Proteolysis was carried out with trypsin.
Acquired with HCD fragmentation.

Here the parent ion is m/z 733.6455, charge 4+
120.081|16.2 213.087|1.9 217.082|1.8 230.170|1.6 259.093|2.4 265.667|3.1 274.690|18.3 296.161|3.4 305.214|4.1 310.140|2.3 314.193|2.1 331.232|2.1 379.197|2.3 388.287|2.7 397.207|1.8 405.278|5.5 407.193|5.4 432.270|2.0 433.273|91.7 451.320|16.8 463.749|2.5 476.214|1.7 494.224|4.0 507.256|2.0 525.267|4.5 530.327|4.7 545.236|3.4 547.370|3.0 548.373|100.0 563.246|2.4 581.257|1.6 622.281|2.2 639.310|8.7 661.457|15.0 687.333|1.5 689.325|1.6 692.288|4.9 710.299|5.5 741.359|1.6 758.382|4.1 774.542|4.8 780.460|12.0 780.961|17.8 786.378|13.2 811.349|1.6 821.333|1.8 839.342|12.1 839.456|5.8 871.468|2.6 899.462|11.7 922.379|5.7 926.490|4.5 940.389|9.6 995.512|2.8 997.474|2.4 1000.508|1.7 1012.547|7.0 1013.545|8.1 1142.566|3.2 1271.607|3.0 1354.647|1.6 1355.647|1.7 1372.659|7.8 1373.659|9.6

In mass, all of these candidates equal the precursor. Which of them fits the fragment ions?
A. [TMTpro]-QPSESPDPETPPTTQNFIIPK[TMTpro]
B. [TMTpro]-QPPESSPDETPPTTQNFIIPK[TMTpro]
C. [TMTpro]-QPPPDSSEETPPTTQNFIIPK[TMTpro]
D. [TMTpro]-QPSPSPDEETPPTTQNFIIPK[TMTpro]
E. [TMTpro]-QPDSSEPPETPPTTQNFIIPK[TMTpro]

Answer: C ([TMTpro]-QPPPDSSEETPPTTQNFIIPK[TMTpro]). Matched fragment ions of the b and y series: 12 for A, 12 for B, 14 for C, 12 for D and 12 for E.

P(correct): 99%
Matched peaks: 120.081: immonium F; 213.087: internal-PD; 217.082: internal-SE; 259.093: internal-EE; 274.690: y2++; 296.161: internal-TPP; 305.214: whole tag; 310.140: internal-PPD; 331.232: y3++; 397.207: internal-TPPT; 405.278: a1; 407.193: internal-PPPD; 433.273: b1; 451.320: y1; 494.224: internal-PPPDS; 525.267: internal-PPTTQ; 530.327: b2; 548.373: y2; 581.257: internal-PPPDSS; 639.310: internal-PPTTQN; 661.457: y3; 689.325: internal-PTTQNF; 774.542: y4; 780.460: y11++; 780.961: y11++ iso1; 839.456: b5; 926.490: b6; 995.512: b7-H2O; 1142.566: b8; 1271.607: b9; 1354.647: b10-H2O; 1355.647: b10-H2O iso1; 1372.659: b10; 1373.659: b10 iso1